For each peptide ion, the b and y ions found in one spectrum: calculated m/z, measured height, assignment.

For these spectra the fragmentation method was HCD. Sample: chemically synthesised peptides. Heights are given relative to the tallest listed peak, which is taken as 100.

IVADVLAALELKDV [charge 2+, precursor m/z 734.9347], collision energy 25
118.086   17 y(1); 213.160   88 b(2); 233.113   27 y(2); 284.197   21 b(3); 361.208   34 y(3)
399.224   71 b(4); 474.292   28 y(4); 498.292   45 b(5); 603.335   17 y(5); 611.376   31 b(6)
682.413   23 b(7); 716.419   33 y(6); 753.451   19 b(8); 787.456   29 y(7); 858.493   51 y(8)
971.577   49 y(9); 995.577   23 b(10); 1070.646   31 y(10); 1108.661   14 b(11); 1185.672   16 y(11)
1256.710   100 y(12); 1351.783   19 b(13)

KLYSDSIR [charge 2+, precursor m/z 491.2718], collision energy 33
175.119   10 y(1); 242.186   6 b(2); 375.235   19 y(3); 405.250   2 b(3); 490.262   4 y(4)
577.294   28 y(5); 740.357   100 y(6); 807.425   1 b(7); 853.441   63 y(7)

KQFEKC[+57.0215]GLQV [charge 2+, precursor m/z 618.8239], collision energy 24
246.145   34 y(2); 257.161   17 b(2); 404.229   13 b(3); 416.250   4 y(4); 533.272   21 b(4)
554.776   18 y(9)^2; 560.284   100 b(9)^2; 576.281   11 y(5); 661.367   16 b(5); 704.376   20 y(6)
821.397   8 b(6); 833.419   18 y(7); 878.419   5 b(7); 980.487   88 y(8); 991.503   57 b(8)
1108.546   61 y(9)

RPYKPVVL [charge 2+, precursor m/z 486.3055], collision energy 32
132.102   14 y(1); 231.170   48 y(2); 254.161   12 b(2); 321.690   41 b(5)^2; 371.224   97 b(6)^2
408.255   2 y(7)^2; 417.224   21 b(3); 420.758   48 b(7)^2; 427.292   7 y(4); 545.319   100 b(4)
642.372   4 b(5); 741.441   81 b(6); 815.503   3 y(7); 840.509   8 b(7)

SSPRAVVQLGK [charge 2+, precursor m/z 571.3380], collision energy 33
147.113   37 y(1); 175.071   10 b(2); 204.134   100 y(2); 299.669   2 b(6)^2; 317.218   51 y(3)
349.203   6 b(7)^2; 413.233   20 b(8)^2; 445.277   10 y(4); 469.775   4 b(9)^2; 484.306   23 y(9)^2
498.285   2 b(10)^2; 499.262   3 b(5); 527.822   5 y(10)^2; 544.345   9 y(5); 598.331   24 b(6)
643.414   2 y(6); 697.399   52 b(7); 714.451   9 y(7); 825.458   99 b(8); 938.542   52 b(9)
967.605   11 y(9); 995.563   40 b(10)